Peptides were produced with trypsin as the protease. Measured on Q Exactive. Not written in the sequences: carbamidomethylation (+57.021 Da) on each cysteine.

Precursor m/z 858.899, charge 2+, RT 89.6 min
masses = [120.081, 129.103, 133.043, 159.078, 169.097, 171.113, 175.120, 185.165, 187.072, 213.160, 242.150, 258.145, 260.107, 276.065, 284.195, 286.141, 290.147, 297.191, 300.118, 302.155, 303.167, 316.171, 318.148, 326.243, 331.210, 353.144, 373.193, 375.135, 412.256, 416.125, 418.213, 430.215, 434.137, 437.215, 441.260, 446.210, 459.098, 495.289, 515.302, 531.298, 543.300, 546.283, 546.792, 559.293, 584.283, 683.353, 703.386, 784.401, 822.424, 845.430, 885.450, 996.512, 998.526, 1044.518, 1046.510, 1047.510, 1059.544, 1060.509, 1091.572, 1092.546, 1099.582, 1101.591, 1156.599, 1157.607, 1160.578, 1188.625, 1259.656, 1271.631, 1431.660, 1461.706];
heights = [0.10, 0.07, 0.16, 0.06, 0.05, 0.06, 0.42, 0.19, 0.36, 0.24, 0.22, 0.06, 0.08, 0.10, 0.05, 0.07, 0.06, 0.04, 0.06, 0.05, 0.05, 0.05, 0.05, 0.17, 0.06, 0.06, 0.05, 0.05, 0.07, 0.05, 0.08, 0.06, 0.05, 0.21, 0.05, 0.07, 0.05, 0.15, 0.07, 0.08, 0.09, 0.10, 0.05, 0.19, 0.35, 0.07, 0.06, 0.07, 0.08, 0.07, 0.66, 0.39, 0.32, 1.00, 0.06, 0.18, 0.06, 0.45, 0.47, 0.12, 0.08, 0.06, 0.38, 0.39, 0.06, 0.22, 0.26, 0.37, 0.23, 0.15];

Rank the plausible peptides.
GEVCDGTITTVFFDR
P(correct): 99%

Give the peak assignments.
120.081 (imm(F)), 133.043 (imm(C(cam))), 159.078 (a2), 175.120 (y1), 187.072 (b2), 258.145 (a3), 286.141 (b3), 290.147 (y2), 375.135 (internal-VCD), 434.137 (internal-CDGT), 437.215 (y3), 584.283 (y4), 683.353 (y5), 784.401 (y6), 885.450 (y7), 998.526 (y8), 1099.582 (y9), 1156.599 (y10), 1157.607 (y10 M+1), 1271.631 (y11), 1431.660 (y12)

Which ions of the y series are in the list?
y1, y2, y3, y4, y5, y6, y7, y8, y9, y10, y11 and y12.

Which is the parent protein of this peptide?
Probable branched-chain-amino-acid aminotransferase (Pden_4434, A1BAF4), residues 119 to 133.

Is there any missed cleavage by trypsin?
No missed cleavages.